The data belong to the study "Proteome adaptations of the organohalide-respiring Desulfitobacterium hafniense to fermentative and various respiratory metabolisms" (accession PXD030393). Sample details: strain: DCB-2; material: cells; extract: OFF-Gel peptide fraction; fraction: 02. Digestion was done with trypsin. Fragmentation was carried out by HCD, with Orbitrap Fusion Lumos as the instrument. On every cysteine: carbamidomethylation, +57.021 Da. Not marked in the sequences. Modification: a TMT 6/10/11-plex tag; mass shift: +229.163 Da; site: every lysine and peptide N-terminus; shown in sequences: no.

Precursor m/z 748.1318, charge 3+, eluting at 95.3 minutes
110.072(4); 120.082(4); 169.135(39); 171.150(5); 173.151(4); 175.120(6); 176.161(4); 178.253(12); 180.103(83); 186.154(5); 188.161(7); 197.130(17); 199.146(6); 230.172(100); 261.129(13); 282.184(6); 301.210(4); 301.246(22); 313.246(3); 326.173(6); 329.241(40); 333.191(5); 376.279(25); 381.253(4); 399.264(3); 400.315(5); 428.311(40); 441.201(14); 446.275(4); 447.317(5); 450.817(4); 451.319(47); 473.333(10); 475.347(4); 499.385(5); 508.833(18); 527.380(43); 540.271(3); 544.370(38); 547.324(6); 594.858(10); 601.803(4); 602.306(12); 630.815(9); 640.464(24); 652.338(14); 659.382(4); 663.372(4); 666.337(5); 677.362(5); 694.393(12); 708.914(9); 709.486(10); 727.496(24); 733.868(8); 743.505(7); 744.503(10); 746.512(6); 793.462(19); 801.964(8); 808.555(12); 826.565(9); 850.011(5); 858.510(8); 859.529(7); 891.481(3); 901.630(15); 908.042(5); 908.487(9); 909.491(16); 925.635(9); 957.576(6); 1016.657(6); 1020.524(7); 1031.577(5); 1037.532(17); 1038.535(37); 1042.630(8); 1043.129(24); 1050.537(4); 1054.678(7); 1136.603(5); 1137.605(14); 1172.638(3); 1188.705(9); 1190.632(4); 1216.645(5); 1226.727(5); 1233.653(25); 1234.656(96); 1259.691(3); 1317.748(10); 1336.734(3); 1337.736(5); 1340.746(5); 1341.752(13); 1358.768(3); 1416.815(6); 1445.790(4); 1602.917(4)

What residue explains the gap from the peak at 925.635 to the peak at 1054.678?
Gap: 129.043 | Match: glutamate (E) | Residue mass: 129.043

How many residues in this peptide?
The peptide has 15 residues.

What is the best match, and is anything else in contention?
VVVLSVVEGDDKPAK (confidence 99%)

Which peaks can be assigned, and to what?
230.17 -> intact tag; 451.32 -> y4++; 527.38 -> b3; 428.31 -> b2; 329.24 -> b1; 544.37 -> y3; 376.28 -> y1; 640.46 -> b4; 727.50 -> b5; 301.25 -> a1; 508.83 -> y5++; 901.63 -> y4; 1341.75 -> b11; 808.56 -> b6-H2O; 594.86 -> y7++; 1317.75 -> y8; 709.49 -> b5-H2O; 925.64 -> b7; 826.57 -> b6; 1188.71 -> y7; 708.91 -> y9++; 801.96 -> y11++; 858.51 -> y12++; 1054.68 -> b8; 1016.66 -> y5; 957.58 -> y14++; 1416.82 -> y9; 1226.73 -> b10; 850.01 -> b12++; 447.32 -> y2; 499.39 -> a3; 400.32 -> a2; 908.04 -> y13++; 659.38 -> y8++; 1602.92 -> y11; 399.26 -> internal-VVLS